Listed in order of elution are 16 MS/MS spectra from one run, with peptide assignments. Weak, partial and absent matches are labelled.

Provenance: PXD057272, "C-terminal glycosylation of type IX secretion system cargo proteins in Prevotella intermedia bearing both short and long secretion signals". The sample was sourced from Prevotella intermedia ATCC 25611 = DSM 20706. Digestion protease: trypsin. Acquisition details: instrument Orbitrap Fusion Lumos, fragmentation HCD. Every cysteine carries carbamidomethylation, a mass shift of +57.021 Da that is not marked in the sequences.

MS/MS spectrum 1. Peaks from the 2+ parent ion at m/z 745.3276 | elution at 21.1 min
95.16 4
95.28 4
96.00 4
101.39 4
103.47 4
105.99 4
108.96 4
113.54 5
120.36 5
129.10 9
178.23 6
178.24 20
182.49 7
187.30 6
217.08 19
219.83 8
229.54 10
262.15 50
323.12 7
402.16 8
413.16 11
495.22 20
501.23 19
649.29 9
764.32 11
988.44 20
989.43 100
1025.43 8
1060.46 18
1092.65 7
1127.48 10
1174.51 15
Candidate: TDVNAPQDASNN(deam)SR (near certain, 98%)
PTMs: deamidation on N12
Fragment ions: 217.08 b2, 262.15 y2, 402.16 int QDAS, 413.16 b4-NH3, 495.22 y9++, 501.23 b5, 649.29 y6, 764.32 y7, 989.43 y9, 1060.46 y10, 1174.51 y11

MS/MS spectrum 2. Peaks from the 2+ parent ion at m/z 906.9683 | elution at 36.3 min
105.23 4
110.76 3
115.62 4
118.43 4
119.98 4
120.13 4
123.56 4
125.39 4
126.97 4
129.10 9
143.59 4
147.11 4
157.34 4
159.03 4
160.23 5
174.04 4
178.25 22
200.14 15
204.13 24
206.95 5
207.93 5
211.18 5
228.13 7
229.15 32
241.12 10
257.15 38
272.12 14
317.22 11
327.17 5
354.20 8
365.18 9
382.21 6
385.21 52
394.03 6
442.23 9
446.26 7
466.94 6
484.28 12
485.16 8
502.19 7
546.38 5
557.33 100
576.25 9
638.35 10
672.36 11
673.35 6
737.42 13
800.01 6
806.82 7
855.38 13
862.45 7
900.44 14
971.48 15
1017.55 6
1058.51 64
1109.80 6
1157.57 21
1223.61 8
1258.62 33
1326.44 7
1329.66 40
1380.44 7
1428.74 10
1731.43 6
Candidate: IE(me)QVATVSANNDPE(me)IGK (very likely, 85%)
PTMs: methylation on E2 and methylation on E14
Fragment ions: 129.10 y1-H2O, 147.11 y1, 200.14 int QV-CO, 204.13 y2, 228.13 int QV, 229.15 a2, 241.12 int PE(me), 257.15 b2, 272.12 int E(me)Q, 317.22 y3, 354.20 int PE(me)I, 385.21 b3, 442.23 int E(me)QVA, 484.28 b4, 557.33 y5, 638.35 b6-H2O, 672.36 y6, 737.42 b7-H2O, 900.44 y8, 971.48 y9, 1058.51 y10, 1157.57 y11, 1258.62 y12, 1329.66 y13, 1428.74 y14

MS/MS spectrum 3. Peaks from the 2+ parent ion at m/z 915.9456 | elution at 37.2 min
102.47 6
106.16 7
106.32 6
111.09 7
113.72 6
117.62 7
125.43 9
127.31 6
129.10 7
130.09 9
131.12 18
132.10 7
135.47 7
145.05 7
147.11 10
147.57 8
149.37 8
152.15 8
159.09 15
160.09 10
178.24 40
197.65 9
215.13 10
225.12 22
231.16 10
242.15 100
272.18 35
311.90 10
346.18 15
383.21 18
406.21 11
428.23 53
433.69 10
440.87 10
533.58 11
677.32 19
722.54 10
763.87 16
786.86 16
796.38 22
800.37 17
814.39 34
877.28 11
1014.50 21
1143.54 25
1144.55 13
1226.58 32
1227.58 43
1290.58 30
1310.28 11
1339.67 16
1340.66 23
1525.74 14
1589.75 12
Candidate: LQWIM(ox)ESIHE(me)QCVK (very likely, 85%)
PTMs: oxidation on M5 and methylation on E10
Fragment ions: 129.10 y1-H2O, 130.09 y1-NH3, 147.11 y1, 159.09 W immonium, 225.12 b2-NH3, 242.15 b2, 406.21 y3, 428.23 b3, 677.32 y5, 786.86 y12-NH3++, 796.38 y6-H2O, 800.37 b6-NH3, 814.39 y6, 1014.50 y8, 1143.54 y9, 1226.58 y10-CH4SO, 1227.58 y10-CH4SO iso1, 1290.58 y10, 1339.67 y11-CH4SO, 1525.74 y12-CH4SO, 1589.75 y12

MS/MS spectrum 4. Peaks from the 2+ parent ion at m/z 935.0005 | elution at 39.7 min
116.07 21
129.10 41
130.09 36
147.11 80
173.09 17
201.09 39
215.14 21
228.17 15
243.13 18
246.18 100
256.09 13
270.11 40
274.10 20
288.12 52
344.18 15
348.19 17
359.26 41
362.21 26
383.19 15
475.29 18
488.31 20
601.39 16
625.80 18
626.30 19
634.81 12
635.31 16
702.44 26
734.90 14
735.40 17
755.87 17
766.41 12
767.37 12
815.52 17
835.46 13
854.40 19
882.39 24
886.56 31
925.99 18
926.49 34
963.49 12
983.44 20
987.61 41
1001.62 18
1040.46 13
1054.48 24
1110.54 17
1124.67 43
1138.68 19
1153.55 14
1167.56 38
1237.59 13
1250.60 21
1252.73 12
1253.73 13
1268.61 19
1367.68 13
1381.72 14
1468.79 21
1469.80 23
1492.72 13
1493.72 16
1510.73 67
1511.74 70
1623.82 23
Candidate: GE(me)SLSEQHTALTLEIVK (very likely, 90%)
PTMs: methylation on E2
Fragment ions: 129.10 y1-H2O, 130.09 y1-NH3, 147.11 y1, 173.09 a2, 201.09 b2, 215.14 int LT, 228.17 y2-H2O, 243.13 int LE, 246.18 y2, 270.11 b3-H2O, 288.12 b3, 344.18 int E(me)SL, 359.26 y3, 383.19 b4-H2O, 488.31 y4, 601.39 y5, 625.80 b12-H2O++, 626.30 b12-H2O++ iso1, 634.81 b12++, 635.31 b12++ iso1, 702.44 y6, 734.90 y13++, 735.40 y13++ iso1, 755.87 b14++, 815.52 y7, 854.40 a8, 882.39 b8, 886.56 y8, 925.99 p-H2O++, 926.49 p-NH3++, 983.44 b9, 987.61 y9, 1054.48 b10, 1124.67 y10, 1167.56 b11, 1250.60 b12-H2O, 1252.73 y11, 1253.73 y11 iso1, 1268.61 b12, 1468.79 y13, 1469.80 y13 iso1, 1492.72 b14-H2O, 1493.72 b14-NH3, 1510.73 b14, 1511.74 b14 iso1, 1623.82 b15

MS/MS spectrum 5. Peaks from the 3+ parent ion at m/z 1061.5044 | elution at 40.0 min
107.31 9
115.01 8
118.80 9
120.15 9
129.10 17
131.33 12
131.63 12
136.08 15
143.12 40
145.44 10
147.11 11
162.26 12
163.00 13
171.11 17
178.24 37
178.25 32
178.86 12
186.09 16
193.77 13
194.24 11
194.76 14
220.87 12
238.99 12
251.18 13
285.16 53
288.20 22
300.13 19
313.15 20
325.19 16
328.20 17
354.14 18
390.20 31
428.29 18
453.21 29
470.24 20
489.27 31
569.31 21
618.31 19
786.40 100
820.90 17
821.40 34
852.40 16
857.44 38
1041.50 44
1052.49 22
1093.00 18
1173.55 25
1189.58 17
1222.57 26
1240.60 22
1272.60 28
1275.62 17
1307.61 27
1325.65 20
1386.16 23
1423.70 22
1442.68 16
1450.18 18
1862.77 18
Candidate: AVNAGGVATSGLEM(ox)TQNAAHLNW(ox)APAEVNEK (toss-up, 40%)
Fragment ions: 129.10 y1-H2O, 143.12 a2, 147.11 y1, 171.11 b2, 186.09 int NA, 285.16 b3, 300.13 int NAGG, 390.20 y3, 453.21 b6-NH3, 470.24 b6, 489.27 y4, 569.31 b7, 618.31 y5, 786.40 y7, 857.44 y8, 1041.50 y9-H2O, 1093.00 y19++, 1173.55 y10, 1275.62 y24-CH4SO++, 1307.61 y24++, 1423.70 y12

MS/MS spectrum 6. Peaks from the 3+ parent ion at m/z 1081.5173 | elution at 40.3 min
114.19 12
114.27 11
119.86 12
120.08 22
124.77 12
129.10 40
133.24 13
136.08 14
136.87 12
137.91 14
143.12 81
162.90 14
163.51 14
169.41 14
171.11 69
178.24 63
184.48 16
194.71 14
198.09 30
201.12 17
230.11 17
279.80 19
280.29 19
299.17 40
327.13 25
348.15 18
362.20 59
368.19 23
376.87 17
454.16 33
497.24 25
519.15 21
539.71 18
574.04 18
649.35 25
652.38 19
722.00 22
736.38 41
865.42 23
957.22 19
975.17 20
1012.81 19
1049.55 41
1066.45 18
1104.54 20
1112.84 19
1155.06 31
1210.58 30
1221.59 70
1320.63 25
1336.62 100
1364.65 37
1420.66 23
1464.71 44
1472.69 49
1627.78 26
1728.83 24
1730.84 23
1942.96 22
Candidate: AVQSESGFQTTYTLTYKNGDATE(me)SSTVSQK (long shot, 25%); alternatively AVQSESGFQTTYTLTYKNGD(me)ATESSTVSQK (long shot, 10%)
The fragments leave the site open.
Fragment ions (top candidate): 120.08 F immonium, 129.10 y1-H2O, 136.08 Y immonium, 143.12 a2, 171.11 b2, 299.17 b3, 362.20 y3, 368.19 b4-H2O, 497.24 b5-H2O, 649.35 y6, 736.38 y7, 865.42 y16++, 1104.54 y20++, 1155.06 y21++, 1210.58 y22-NH3++, 1364.65 y25++, 1420.66 y26-NH3++, 1472.69 y27++

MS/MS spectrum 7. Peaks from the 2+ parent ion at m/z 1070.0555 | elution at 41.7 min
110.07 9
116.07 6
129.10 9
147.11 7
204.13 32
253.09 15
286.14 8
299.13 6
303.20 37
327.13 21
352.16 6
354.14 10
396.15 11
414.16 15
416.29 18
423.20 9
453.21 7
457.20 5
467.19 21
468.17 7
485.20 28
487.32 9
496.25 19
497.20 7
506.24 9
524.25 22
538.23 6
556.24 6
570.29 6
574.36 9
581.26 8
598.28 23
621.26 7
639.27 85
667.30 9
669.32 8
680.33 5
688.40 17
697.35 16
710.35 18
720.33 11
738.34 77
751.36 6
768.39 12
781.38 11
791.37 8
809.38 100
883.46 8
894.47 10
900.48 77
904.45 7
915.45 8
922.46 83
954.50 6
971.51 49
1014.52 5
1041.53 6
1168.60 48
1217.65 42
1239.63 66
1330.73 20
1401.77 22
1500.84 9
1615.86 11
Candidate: AAE(me)THDVAIFVAPDNSAIVGK (very likely, 85%)
PTMs: methylation on E3
Fragment ions: 110.07 H immonium, 129.10 y1-H2O, 147.11 y1, 204.13 y2, 253.09 int HD, 286.14 b3, 303.20 y3, 327.13 int PDN, 352.16 int HDV, 354.14 int THD, 414.16 int PDNS, 416.29 y4, 423.20 int HDVA, 453.21 int AE(me)TH, 485.20 int PDNSA, 487.32 y5, 496.25 a5, 497.20 int E(me)THD, 506.24 b5-H2O, 524.25 b5, 574.36 y6, 598.28 int PDNSAI, 621.26 b6-H2O, 639.27 b6, 688.40 y7, 710.35 a7, 720.33 b7-H2O, 738.34 b7, 781.38 a8, 791.37 b8-H2O, 809.38 b8, 883.46 y9-NH3, 894.47 a9, 900.48 y9, 904.45 b9-H2O, 922.46 b9, 954.50 y10-NH3, 971.51 y10, 1168.60 b11, 1217.65 y12, 1239.63 b12, 1330.73 y13, 1401.77 y14, 1500.84 y15, 1615.86 y16

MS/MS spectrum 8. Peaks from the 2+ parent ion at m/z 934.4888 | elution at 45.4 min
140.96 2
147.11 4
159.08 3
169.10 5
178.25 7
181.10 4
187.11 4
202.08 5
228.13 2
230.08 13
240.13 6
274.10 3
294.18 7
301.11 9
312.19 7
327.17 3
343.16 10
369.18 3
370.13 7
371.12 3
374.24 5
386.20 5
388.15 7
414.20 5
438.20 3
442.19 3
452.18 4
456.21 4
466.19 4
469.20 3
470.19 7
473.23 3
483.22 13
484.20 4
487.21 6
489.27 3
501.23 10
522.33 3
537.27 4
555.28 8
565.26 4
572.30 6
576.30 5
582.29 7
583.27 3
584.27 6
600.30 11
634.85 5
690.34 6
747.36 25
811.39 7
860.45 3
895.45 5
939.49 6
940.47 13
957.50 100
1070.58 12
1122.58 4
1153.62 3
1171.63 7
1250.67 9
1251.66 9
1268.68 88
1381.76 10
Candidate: VSAN(deam)NLPTLPIGNSDNLK (likely, 65%); alternatively VSANN(deam)LPTLPIGNSDNLK (long shot, 30%)
The fragments leave the site open.
Fragment ions (top candidate): 147.11 y1, 159.08 int SA, 169.10 b2-H2O, 187.11 b2, 202.08 int NS, 228.13 int NL, 230.08 int N(deam)N, 240.13 b3-H2O, 274.10 int SAN(deam), 294.18 int LPT-H2O, 301.11 int AN(deam)N, 312.19 int LPT, 343.16 int N(deam)NL, 374.24 y3, 388.15 int SAN(deam)N, 414.20 int AN(deam)NL, 469.20 b5-H2O, 470.19 b5-NH3, 487.21 b5, 489.27 y4, 522.33 int PTLPI, 572.30 a6, 576.30 y5, 582.29 b6-H2O, 583.27 b6-NH3, 584.27 int PIGNSD, 600.30 b6, 634.85 y12++, 690.34 y6, 747.36 y7, 860.45 y8, 939.49 y9-H2O, 940.47 y9-NH3, 957.50 y9, 1070.58 y10, 1153.62 y11-H2O, 1171.63 y11, 1250.67 y12-H2O, 1251.66 y12-NH3, 1268.68 y12, 1381.76 y13

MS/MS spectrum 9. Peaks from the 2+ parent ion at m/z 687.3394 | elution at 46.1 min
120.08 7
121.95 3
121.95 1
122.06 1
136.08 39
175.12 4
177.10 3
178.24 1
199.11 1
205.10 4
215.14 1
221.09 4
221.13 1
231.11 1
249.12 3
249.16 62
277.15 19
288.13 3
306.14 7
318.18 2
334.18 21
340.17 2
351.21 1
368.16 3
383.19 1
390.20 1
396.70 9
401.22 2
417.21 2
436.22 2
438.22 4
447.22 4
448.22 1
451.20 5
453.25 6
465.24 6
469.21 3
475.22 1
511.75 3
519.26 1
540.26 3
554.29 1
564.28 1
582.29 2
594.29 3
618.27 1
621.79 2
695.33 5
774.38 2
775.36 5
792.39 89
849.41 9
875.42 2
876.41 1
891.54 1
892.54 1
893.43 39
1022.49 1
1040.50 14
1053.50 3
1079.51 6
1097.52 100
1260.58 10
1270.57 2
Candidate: LYGFTPTEFE(me)R (very likely, 90%)
PTMs: methylation on E10
Fragment ions: 120.08 F immonium, 136.08 Y immonium, 175.12 y1, 177.10 int GF-CO, 199.11 int TP, 205.10 int GF, 221.09 int YG, 221.13 int FT-CO, 231.11 int FT-H2O, 249.12 int FT, 249.16 a2, 277.15 b2, 288.13 int GFT-H2O, 306.14 int GFT, 318.18 y2, 334.18 b3, 368.16 int YGF, 396.70 y6++, 438.22 y7-H2O++, 447.22 y7++, 448.22 y3-NH3, 465.24 y3, 469.21 int YGFT, 475.22 int PTEF, 511.75 y8-H2O++, 540.26 y9-H2O++, 554.29 a5, 564.28 b5-H2O, 582.29 b5, 594.29 y4, 618.27 int PTEFE(me), 621.79 y10-H2O++, 695.33 y5, 774.38 y6-H2O, 775.36 y6-NH3, 792.39 y6, 875.42 y7-H2O, 876.41 y7-NH3, 893.43 y7, 1022.49 y8-H2O, 1040.50 y8, 1079.51 y9-H2O, 1097.52 y9, 1260.58 y10

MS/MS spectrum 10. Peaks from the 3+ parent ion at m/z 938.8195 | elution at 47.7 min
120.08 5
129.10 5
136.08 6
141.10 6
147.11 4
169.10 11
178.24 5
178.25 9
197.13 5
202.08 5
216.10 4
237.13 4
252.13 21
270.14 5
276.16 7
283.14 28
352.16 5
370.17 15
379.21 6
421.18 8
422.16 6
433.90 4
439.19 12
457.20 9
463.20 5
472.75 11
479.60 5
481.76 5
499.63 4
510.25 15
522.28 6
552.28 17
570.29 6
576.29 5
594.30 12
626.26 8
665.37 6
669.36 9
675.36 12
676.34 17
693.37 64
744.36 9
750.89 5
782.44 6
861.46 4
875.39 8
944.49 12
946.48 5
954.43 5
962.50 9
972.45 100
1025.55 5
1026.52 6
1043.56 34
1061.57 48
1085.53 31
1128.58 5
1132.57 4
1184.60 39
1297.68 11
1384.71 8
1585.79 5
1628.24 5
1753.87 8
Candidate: none found

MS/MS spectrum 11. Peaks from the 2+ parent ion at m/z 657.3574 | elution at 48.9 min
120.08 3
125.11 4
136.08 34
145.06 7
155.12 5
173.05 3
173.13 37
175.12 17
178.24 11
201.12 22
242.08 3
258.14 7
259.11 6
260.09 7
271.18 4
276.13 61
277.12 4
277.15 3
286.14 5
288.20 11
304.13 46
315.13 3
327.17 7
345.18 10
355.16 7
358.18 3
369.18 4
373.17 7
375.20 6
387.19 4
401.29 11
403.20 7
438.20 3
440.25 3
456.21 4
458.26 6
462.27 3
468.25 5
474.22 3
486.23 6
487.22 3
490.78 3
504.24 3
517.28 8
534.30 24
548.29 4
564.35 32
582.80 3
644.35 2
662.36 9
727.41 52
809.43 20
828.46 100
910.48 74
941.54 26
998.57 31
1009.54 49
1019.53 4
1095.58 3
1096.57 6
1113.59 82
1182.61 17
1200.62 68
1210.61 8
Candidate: LSN(deam)GLTYYILR (near certain, 99%)
PTMs: deamidation on N3
Fragment ions: 136.08 Y immonium, 145.06 int N(deam)G-CO, 173.05 int N(deam)G, 173.13 a2, 175.12 y1, 201.12 b2, 242.08 int SN(deam)G-H2O, 260.09 int SN(deam)G, 271.18 y2-NH3, 277.15 int YI, 286.14 int N(deam)GL, 288.20 y2, 345.18 a4, 355.16 b4-H2O, 373.17 b4, 387.19 int N(deam)GLT, 401.29 y3, 462.27 y7-H2O++, 468.25 b5-H2O, 490.78 y8-H2O++, 548.29 y9-H2O++, 564.35 y4, 727.41 y5, 828.46 y6, 941.54 y7, 998.57 y8, 1095.58 y9-H2O, 1096.57 y9-NH3, 1113.59 y9, 1182.61 y10-H2O, 1200.62 y10

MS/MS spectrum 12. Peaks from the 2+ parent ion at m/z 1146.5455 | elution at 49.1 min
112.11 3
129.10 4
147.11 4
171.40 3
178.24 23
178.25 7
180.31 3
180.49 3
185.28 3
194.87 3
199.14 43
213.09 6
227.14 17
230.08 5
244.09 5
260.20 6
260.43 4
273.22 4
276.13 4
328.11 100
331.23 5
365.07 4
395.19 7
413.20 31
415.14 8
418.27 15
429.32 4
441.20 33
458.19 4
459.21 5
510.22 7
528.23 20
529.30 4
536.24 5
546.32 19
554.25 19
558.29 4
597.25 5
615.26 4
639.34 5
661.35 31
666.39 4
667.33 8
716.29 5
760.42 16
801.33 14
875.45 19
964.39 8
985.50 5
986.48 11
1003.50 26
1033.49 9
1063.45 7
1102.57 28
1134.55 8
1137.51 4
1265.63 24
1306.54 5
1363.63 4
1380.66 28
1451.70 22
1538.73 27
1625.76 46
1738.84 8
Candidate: (+26)-SLPDDISSADYVQDVDQSALK (likely, 65%)
Fragment ions: 129.10 y1-H2O, 147.11 y1, 199.14 a2, 213.09 int PD, 227.14 b2, 244.09 int QD, 260.20 y2, 328.11 int PDD, 331.23 y3, 418.27 y4, 441.20 int LPDD, 458.19 int QDVD, 528.23 int PDDIS, 529.30 y5-NH3, 536.24 b5-H2O, 546.32 y5, 554.25 b5, 615.26 int PDDISS, 639.34 a6, 661.35 y6, 667.33 b6, 760.42 y7, 875.45 y8, 985.50 y9-H2O, 986.48 y9-NH3, 1003.50 y9, 1033.49 y19++, 1102.57 y10, 1265.63 y11, 1363.63 y12-NH3, 1380.66 y12, 1451.70 y13, 1538.73 y14, 1625.76 y15, 1738.84 y16

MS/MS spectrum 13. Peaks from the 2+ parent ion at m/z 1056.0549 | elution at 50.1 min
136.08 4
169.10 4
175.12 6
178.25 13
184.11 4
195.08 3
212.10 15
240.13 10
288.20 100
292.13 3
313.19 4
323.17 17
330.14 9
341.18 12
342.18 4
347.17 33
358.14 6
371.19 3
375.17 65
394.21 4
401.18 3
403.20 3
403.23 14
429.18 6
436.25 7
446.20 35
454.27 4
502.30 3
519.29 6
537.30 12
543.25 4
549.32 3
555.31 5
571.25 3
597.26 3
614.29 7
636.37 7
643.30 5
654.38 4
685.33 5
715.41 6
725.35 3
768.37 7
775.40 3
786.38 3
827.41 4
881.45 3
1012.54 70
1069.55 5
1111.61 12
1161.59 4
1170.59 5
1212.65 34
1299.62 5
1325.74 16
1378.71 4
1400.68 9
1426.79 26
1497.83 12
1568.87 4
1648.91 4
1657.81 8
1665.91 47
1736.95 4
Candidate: (+26)-QGYAPAATITVPAEAAAVDLR (very likely, 90%)
PTMs: an acetaldehyde adduct on the N-terminus
Fragment ions: 136.08 Y immonium, 169.10 int AP, 175.12 y1, 184.11 a2, 195.08 b2-NH3, 212.10 b2, 240.13 int APA, 288.20 y2, 292.13 int GYA, 313.19 int AAAV, 341.18 int PAAT, 347.17 a3, 358.14 b3-NH3, 375.17 b3, 403.23 y3, 429.18 b4-NH3, 446.20 b4, 454.27 int PAATI, 502.30 y4, 543.25 b5, 555.31 int PAATIT, 597.26 b6-NH3, 614.29 b6, 685.33 b7, 715.41 y7, 768.37 b8-H2O, 786.38 b8, 881.45 b9-H2O, 1012.54 y10, 1111.61 y11, 1212.65 y12, 1325.74 y13, 1426.79 y14, 1497.83 y15, 1568.87 y16, 1665.91 y17, 1736.95 y18

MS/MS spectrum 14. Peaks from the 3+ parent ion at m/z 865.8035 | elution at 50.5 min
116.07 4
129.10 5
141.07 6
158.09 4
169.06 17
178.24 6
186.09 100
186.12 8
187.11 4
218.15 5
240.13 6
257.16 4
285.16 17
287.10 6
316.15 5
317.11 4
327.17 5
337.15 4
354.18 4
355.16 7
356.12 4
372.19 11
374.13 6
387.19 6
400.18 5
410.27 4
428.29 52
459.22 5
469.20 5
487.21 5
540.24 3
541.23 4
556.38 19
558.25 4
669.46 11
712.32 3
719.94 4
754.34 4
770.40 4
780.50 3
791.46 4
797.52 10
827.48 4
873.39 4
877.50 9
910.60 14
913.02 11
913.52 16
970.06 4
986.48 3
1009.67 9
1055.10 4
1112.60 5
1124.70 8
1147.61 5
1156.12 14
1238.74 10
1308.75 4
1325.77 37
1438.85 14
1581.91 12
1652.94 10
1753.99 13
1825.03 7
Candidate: ANVSN(deam)GNIATAEISNDILQLKPLAK (near certain, 99%)
PTMs: deamidation on N5
Fragment ions: 129.10 y1-H2O, 158.09 a2, 169.06 b2-NH3, 186.09 b2, 187.11 int VS, 218.15 y2, 257.16 a3, 285.16 b3, 287.10 int N(deam)GN, 317.11 int SND, 354.18 b4-H2O, 355.16 b4-NH3, 372.19 b4, 374.13 int SN(deam)GN, 400.18 int N(deam)GNI, 410.27 y4-H2O, 428.29 y4, 459.22 a5, 469.20 b5-H2O, 487.21 b5, 556.38 y5, 669.46 y6, 754.34 b8-NH3, 780.50 y7-NH3, 791.46 y14++, 797.52 y7, 877.50 y16++, 910.60 y8, 913.02 y17++, 913.52 y17++ iso1, 1055.10 y20++, 1112.60 y21++, 1147.61 y22-NH3++, 1156.12 y22++, 1581.91 y14, 1652.94 y15, 1753.99 y16, 1825.03 y17

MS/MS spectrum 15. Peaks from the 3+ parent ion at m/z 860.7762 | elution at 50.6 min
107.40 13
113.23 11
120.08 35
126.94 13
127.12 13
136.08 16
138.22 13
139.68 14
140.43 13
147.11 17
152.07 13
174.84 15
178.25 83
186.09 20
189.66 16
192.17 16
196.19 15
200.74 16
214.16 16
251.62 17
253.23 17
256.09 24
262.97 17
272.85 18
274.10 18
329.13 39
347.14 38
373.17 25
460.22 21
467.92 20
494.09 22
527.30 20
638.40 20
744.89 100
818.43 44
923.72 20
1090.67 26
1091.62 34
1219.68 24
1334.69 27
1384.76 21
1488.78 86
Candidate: MSQLLDSAVFPGN(deam)QGGPLEHVIAAK (very likely, 85%)
PTMs: deamidation on N13
Fragment ions: 120.08 F immonium, 147.11 y1, 186.09 int QG, 256.09 int DSA-H2O, 274.10 int DSA, 329.13 b3-H2O, 347.14 b3, 373.17 int DSAV, 460.22 b4, 638.40 y6, 744.89 y15++, 818.43 y16++, 1091.62 y11, 1219.68 y12, 1334.69 y13, 1488.78 y15

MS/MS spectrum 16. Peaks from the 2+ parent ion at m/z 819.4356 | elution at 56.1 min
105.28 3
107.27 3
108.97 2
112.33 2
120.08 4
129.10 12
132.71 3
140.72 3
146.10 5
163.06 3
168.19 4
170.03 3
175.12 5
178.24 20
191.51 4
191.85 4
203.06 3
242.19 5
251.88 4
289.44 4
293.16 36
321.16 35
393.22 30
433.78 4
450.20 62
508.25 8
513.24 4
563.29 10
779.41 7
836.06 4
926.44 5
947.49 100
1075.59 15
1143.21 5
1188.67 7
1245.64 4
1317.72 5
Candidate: (+26)-FFELKPAATVDAFR (very likely, 85%)
PTMs: an acetaldehyde adduct on the N-terminus
Fragment ions: 120.08 F immonium, 146.10 a1, 175.12 y1, 242.19 int LK, 293.16 a2, 321.16 b2, 393.22 y3, 450.20 b3, 508.25 y4, 563.29 b4, 779.41 y7, 947.49 y9, 1075.59 y10, 1188.67 y11, 1245.64 b11, 1317.72 y12